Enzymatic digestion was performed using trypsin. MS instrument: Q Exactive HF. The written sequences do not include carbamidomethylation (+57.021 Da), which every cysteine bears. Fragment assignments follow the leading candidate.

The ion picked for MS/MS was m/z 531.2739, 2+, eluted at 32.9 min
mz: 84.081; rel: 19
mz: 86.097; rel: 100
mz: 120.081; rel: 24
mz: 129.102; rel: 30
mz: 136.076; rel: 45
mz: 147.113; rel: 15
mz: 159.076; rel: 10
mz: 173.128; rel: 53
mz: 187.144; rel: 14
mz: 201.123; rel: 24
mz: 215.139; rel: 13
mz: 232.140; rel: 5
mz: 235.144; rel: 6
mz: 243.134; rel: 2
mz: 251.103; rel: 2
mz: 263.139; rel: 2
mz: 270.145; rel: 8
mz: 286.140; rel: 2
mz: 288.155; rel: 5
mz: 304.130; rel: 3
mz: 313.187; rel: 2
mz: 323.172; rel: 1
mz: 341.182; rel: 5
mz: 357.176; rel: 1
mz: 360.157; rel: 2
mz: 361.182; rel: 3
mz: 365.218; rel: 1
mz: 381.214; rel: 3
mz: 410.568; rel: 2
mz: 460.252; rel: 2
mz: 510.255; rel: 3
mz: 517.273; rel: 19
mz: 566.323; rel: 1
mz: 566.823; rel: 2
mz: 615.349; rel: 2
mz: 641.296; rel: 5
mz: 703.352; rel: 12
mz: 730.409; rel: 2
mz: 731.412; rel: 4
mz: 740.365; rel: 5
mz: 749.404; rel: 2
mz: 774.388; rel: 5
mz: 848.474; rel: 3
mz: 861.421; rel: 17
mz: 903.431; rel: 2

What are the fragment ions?
232.140 y2 +GR; 361.182 y3 +E; 460.252 y4 +V; 517.273 y5 +G; 703.352 y6 +W; 774.388 y7 +A; 861.421 y8 +S; 201.123 b2 +SL; 288.155 b3 +S; 270.145 b3-H2O; 341.182 b4-H2O; 173.128 a2; 159.076 int. SA; 286.140 int. GVE; 86.097 Imm-L/I

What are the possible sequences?
  SLSAWGVEGR (99%)

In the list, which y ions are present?
y2, y3, y4, y5, y6, y7 and y8.

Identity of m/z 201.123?
The identity of the m/z 201.123 peak is b2: the first 2 residues (SL), charge 1+.

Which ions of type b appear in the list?
b2 and b3.

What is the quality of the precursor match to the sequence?
+2.9 ppm, based on a calculated m/z of 531.2724.